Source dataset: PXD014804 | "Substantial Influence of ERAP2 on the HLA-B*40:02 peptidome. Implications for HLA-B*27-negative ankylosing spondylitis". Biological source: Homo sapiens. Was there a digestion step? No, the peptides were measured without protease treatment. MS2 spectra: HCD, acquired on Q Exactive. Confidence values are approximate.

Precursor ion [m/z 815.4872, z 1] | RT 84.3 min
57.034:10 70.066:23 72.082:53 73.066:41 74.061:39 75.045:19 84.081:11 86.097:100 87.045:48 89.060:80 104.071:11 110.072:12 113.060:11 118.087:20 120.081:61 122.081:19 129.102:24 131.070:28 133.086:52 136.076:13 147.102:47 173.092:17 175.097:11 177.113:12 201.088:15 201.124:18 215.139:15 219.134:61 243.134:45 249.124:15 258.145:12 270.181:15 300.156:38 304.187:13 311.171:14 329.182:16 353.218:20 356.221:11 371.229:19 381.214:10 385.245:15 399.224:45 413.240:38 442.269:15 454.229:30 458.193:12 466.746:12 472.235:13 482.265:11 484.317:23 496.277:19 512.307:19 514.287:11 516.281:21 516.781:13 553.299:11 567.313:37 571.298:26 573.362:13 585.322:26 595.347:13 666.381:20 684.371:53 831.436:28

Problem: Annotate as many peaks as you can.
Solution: 304.187 -> y3 +TAL | 573.362 -> y6 +IGV | 243.134 -> b2 +IE | 356.221 -> b3 +I | 413.240 -> b4 +G | 512.307 -> b5 +V | 385.245 -> y4-H2O | 442.269 -> y5-H2O | 595.347 -> b6-H2O | 666.381 -> b7-H2O | 215.139 -> a2 | 484.317 -> a5 | 258.145 -> internal GVT | 270.181 -> internal IGV | 300.156 -> internal EIG | 329.182 -> internal GVTA | 371.229 -> internal IGVT | 399.224 -> internal EIGV | 72.082 -> imm V | 74.061 -> imm T | 86.097 -> imm L/I

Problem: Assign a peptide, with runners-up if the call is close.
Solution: IEIGVTAL (prob. 98%)

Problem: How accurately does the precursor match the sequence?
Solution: The error is -0.1 ppm relative to the theoretical m/z of 815.4873.

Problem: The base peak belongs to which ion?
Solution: m/z 86.097 is imm L/I: the immonium ion of leucine or isoleucine.